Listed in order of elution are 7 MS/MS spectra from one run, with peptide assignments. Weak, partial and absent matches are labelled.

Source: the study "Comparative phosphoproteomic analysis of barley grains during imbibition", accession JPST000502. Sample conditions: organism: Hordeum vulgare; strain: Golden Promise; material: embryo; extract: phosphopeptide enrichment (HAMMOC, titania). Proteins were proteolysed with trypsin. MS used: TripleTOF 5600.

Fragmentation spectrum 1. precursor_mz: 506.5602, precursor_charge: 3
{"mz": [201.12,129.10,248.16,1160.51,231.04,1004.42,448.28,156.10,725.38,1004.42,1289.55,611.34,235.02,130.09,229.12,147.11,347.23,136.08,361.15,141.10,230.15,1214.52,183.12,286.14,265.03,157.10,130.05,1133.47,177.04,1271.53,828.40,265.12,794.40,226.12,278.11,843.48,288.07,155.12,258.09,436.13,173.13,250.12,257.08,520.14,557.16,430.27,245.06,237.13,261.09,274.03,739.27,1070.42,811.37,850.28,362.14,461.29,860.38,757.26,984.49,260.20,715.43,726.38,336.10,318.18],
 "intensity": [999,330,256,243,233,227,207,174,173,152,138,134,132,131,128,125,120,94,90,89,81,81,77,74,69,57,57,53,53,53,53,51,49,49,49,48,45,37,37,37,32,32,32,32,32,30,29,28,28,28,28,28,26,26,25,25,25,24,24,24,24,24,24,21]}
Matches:
1. DIGVC(gsh)NYTVTK (likely, 80%)
2. anything else (unlikely, 20%)
Identified fragments: [(201.12, "a(2)"), (129.10, "y(1)-H2O"), (248.16, "y(2)"), (448.28, "y(4)"), (725.38, "y(6)"), (1289.55, "y(9)"), (611.34, "y(5)"), (130.09, "y(1)-NH3"), (229.12, "b(2)"), (147.11, "y(1)"), (347.23, "y(3)"), (136.08, "immonium Y"), (230.15, "y(2)-H2O"), (1214.52, "y(8)-H2O"), (286.14, "b(3)"), (157.10, "internal GV"), (1133.47, "y(7)"), (1271.53, "y(9)-H2O"), (278.11, "internal NY"), (250.12, "internal NY-CO"), (430.27, "y(4)-H2O")]

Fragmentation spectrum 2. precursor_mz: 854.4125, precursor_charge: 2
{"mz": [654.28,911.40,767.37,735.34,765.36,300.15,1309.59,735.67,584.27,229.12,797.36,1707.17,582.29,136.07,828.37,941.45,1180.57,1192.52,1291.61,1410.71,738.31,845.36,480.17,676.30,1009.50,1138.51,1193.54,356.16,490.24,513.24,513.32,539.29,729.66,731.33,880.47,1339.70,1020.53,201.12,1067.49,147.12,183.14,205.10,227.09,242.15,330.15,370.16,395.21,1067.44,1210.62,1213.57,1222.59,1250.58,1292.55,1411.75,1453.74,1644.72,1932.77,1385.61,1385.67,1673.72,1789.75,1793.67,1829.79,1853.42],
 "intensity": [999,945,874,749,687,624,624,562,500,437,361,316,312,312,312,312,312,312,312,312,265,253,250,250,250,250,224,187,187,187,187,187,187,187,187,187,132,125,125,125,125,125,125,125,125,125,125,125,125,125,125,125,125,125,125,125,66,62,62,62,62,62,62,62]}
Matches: unidentified

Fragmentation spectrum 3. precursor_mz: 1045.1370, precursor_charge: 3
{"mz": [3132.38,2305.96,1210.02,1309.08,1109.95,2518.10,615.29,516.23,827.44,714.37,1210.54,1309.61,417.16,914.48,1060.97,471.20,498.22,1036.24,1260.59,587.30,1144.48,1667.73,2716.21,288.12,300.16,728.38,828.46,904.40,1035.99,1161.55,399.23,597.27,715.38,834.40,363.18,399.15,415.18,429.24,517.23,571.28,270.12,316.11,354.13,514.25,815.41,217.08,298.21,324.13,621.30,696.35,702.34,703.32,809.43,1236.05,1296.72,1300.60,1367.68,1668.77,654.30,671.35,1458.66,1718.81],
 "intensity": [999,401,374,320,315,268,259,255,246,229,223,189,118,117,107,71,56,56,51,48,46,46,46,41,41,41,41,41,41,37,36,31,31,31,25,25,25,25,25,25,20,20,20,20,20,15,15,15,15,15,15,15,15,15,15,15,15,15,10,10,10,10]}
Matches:
1. TDAEVVVISPSEAS(ph)PRSEAGESSEFQSEK at M+1 (possible, 60%)
2. TDAEVVVISPSEASPRSEAGESS(ph)EFQSEK at M+1 (unlikely, 10%)
3. TDAEVVVISPSEASPRSEAGES(ph)SEFQSEK at M+1 (unlikely, 10%)
4. anything else (unlikely, 20%)
The fragments leave the site open.
Identified fragments (first sequence): [(3132.38, "precursor"), (2305.96, "y(21)"), (1210.02, "y(22)^2+"), (1309.08, "y(24)^2+"), (1109.95, "y(20)^2+"), (2518.10, "y(23)"), (615.29, "b(6)"), (516.23, "b(5)"), (827.44, "b(8)"), (714.37, "b(7)"), (1210.54, "y(23)-H3PO4^2+"), (417.16, "b(4)"), (914.48, "b(9)"), (1060.97, "y(20)-H3PO4^2+"), (498.22, "b(5)-H2O"), (587.30, "a(6)"), (1144.48, "y(21)-H2O^2+"), (1667.73, "y(15)"), (2716.21, "y(25)"), (288.12, "b(3)"), (904.40, "y(17)-H3PO4^2+"), (399.15, "b(4)-H2O"), (415.18, "internal DAEV"), (217.08, "b(2)"), (298.21, "internal VVV"), (696.35, "b(7)-H2O"), (809.43, "b(8)-H2O"), (1300.60, "y(24)-NH3^2+"), (1367.68, "b(14)-H3PO4"), (1458.66, "y(27)^2+"), (1718.81, "b(16)")]

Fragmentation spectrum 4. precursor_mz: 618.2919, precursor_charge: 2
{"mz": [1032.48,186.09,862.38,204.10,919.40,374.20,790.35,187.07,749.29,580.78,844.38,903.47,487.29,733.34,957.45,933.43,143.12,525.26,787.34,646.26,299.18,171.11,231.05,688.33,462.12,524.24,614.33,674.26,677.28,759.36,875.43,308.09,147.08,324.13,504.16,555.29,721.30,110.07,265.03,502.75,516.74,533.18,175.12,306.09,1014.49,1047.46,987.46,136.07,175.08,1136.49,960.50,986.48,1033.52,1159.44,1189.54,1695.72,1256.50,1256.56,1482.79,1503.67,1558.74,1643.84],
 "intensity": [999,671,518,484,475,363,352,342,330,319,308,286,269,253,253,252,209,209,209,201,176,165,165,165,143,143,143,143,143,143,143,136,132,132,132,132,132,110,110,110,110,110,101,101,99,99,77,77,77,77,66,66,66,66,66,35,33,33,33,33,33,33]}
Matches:
1. VAC(gsh)GIIGLQG (probable, 85%)
2. anything else (unlikely, 15%)
Mods: glutathionylation on C3
Identified fragments: [(1032.48, "b(8)"), (862.38, "b(6)"), (204.10, "y(2)"), (919.40, "b(7)"), (374.20, "y(4)"), (187.07, "y(2)-NH3"), (749.29, "b(5)"), (844.38, "b(6)-H2O"), (487.29, "y(5)"), (143.12, "a(2)"), (171.11, "b(2)"), (721.30, "a(5)"), (1014.49, "b(8)-H2O"), (1136.49, "y(9)")]

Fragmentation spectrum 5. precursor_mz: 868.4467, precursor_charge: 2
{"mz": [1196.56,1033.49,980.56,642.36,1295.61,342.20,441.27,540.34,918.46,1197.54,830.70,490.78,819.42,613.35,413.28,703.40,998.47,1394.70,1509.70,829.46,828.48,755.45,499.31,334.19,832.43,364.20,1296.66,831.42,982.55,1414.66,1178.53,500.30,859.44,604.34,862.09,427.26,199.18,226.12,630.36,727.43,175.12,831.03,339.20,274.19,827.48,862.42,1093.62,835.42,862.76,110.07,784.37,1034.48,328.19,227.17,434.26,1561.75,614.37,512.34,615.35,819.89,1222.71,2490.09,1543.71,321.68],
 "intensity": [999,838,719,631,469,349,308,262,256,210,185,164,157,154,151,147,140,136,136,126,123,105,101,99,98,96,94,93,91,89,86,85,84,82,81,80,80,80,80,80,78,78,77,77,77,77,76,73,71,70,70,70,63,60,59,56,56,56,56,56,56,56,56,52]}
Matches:
1. LLDVVYN(deam)SSNNELVR (confident, 98%)
Mods: deamidation on N7
Identified fragments: [(1196.56, "y(10)"), (1033.49, "y(9)"), (1295.61, "y(11)"), (342.20, "b(3)"), (441.27, "b(4)"), (540.34, "b(5)"), (918.46, "y(8)"), (413.28, "a(4)"), (703.40, "b(6)"), (1394.70, "y(12)"), (1509.70, "y(13)"), (831.42, "y(7)"), (1178.53, "y(10)-H2O"), (859.44, "precursor-H2O^2+"), (199.18, "a(2)"), (630.36, "y(5)"), (175.12, "y(1)"), (274.19, "y(2)"), (1561.75, "b(14)"), (512.34, "a(5)")]

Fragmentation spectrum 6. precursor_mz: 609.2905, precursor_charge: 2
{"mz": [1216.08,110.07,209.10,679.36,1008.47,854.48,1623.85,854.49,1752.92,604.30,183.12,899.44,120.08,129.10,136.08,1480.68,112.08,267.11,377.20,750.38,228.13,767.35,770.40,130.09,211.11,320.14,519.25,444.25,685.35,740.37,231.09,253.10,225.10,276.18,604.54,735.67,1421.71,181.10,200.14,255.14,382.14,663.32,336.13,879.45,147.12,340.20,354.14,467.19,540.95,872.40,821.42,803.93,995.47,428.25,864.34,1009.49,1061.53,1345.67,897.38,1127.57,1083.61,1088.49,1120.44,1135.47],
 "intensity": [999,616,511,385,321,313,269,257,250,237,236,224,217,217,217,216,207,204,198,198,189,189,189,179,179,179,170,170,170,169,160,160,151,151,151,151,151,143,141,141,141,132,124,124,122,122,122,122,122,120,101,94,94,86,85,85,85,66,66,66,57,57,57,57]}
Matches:
1. AHEEAPFYPR at M+1 (possible, 60%)
2. anything else (possible, 40%)
Identified fragments: [(110.07, "immonium H"), (209.10, "b(2)"), (679.36, "y(5)"), (1008.47, "y(8)"), (120.08, "immonium F"), (750.38, "y(6)"), (320.14, "b(3)-H2O"), (181.10, "a(2)"), (255.14, "y(2)-NH3"), (879.45, "y(7)"), (467.19, "b(4)")]

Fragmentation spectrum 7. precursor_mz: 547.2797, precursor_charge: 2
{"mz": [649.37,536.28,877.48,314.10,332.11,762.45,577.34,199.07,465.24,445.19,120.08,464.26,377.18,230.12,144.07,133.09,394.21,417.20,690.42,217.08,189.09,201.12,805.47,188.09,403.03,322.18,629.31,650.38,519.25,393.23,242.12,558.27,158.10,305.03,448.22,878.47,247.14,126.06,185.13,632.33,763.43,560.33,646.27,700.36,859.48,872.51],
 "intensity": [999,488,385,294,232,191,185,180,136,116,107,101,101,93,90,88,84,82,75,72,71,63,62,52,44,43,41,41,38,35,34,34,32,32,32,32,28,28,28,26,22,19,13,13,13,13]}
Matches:
1. SDELLNQFK (unlikely, 15%)
2. SEDLLNQFK (unlikely, 15%)
3. anything else (likely, 70%)
These differ by one swap of neighbours.
Identified fragments (first sequence): [(649.37, "y(5)"), (536.28, "y(4)"), (314.10, "b(3)-H2O"), (332.11, "b(3)"), (762.45, "y(6)"), (445.19, "b(4)"), (120.08, "immonium F"), (417.20, "a(4)"), (519.25, "y(4)-NH3"), (558.27, "b(5)"), (632.33, "y(5)-NH3")]